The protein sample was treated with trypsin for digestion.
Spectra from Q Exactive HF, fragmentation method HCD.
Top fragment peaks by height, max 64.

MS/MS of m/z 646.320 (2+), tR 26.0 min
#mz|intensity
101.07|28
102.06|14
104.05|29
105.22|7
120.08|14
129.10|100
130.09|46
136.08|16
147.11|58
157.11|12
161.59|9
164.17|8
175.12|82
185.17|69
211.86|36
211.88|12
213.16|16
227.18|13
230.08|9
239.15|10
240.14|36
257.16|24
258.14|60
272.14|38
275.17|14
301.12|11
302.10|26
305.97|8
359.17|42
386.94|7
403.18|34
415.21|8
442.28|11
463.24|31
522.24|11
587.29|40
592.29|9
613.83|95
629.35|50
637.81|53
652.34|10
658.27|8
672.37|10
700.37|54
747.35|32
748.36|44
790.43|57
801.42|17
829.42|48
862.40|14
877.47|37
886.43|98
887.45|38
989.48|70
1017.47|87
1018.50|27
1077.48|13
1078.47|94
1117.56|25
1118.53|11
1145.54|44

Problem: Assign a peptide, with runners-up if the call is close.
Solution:
- RSDEVIEGMQK - secure

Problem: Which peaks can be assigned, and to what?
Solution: [(101.07, "imm. Q"), (102.06, "imm. E"), (104.05, "imm. M"), (129.10, "y1-H2O"), (130.09, "y1-NH3"), (147.11, "y1"), (257.16, "y2-H2O"), (258.14, "y2-NH3"), (275.17, "y2"), (359.17, "b3"), (415.21, "b7²⁺"), (463.24, "y4"), (587.29, "b5"), (637.81, "precursor-NH3²⁺"), (672.37, "a6"), (700.37, "b6"), (829.42, "b7"), (886.43, "b8"), (989.48, "a9"), (1017.47, "b9"), (1118.53, "y10-NH3"), (1145.54, "b10")]